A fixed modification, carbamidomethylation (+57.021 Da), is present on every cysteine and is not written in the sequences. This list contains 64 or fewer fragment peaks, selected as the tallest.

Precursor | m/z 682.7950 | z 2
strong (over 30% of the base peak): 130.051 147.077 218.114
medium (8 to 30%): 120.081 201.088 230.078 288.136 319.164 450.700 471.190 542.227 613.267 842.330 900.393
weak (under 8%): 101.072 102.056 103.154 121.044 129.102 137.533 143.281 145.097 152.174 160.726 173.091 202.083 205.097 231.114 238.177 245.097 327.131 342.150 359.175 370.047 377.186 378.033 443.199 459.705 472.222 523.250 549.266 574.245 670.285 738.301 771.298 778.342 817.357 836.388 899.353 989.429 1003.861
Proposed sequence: NDPPM[+15.9949]EAAGFTAQ
Estimated confidence: confident, 99%
Competing matches: none in contention
Mods: oxidation on M5; Chemical formula: C57H85N15O22S; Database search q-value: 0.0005; Measured neutral mass: 1363.575 Da
Annotated peaks:
147.077 y1
218.114 y2
319.164 y3
523.250 y5
230.078 b2
327.131 b3
771.298 b7
842.330 b8
899.353 b9
130.051 y1-NH3
201.088 y2-NH3
778.342 b8-CH4SO
202.083 a2
145.097 int TA-CO
173.091 int TA
205.097 int GF
245.097 int PM[+15.9949]
342.150 int PPM[+15.9949]
471.190 int PPM[+15.9949]E
542.227 int PPM[+15.9949]EA
613.267 int PPM[+15.9949]EAA
101.072 imm(Q)
102.056 imm(E)
120.081 imm(F)

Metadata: Proteolysis: trypsin. Which instrument and fragmentation? Q Exactive and HCD.